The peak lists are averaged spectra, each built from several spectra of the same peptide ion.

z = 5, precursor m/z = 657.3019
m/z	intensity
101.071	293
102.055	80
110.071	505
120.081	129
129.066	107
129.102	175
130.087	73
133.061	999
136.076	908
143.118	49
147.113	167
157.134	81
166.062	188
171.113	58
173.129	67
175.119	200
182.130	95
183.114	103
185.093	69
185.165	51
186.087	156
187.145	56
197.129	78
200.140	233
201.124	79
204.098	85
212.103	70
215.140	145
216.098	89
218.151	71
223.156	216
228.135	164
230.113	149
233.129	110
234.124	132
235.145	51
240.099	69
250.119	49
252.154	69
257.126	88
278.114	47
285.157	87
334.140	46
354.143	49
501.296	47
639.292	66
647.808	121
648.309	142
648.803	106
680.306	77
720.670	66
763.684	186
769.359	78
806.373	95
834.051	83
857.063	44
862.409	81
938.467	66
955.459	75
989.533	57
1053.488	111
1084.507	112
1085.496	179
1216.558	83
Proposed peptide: LHHIM[+15.9949]LDIHHAC[+57.0215]VEHGGEGEQTNYVQGAN
Conf.: probable
PTMs: oxidation on M5 and carbamidomethylation on C12
Formula: C138H208N44O46S2
Calculated monoisotopic mass: 3281.4731 Da
Taxon: Escherichia coli
Explained peaks: 133.061 is y1; 204.098 is y2; 501.296 is b4; 989.533 is b8; 720.670 is b19+++; 763.684 is b20+++; 806.373 is b21+++; 186.087 is y2-H2O; 223.156 is a2; 257.126 is internal-QGA; 285.157 is internal-VQG; 101.071 is Q immonium; 102.055 is E immonium; 110.071 is H immonium; 136.076 is Y immonium

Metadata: Biological source: Escherichia coli. Ion dissociation was performed by HCD.